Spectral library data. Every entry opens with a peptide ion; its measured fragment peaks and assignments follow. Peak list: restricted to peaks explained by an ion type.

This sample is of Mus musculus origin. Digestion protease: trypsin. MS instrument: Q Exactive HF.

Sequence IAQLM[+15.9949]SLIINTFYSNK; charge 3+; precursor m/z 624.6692
[
120.081[999] imm F
129.103[339] y(1)-H2O
348.189[305] y(3)
136.076[283] imm Y
511.252[268] y(4)
313.188[165] b(3)
261.155[163] y(2)
157.135[134] a(2)
873.406[131] y(7)
642.329[107] b(6)-H2O
202.083[90] SN internal
660.340[89] b(6)
147.113[85] y(1)
658.319[84] y(5)
201.124[84] SL internal
773.418[73] b(7)
200.104[70] AQ internal
426.273[61] b(4)
573.314[57] b(5)
228.135[56] IN internal
101.072[52] imm Q
216.098[51] NT internal
235.075[49] M[+15.9949]S internal
244.129[48] y(2)-NH3
198.088[48] NT-H2O internal
173.129[42] SL-CO internal
]
Confidence: 99%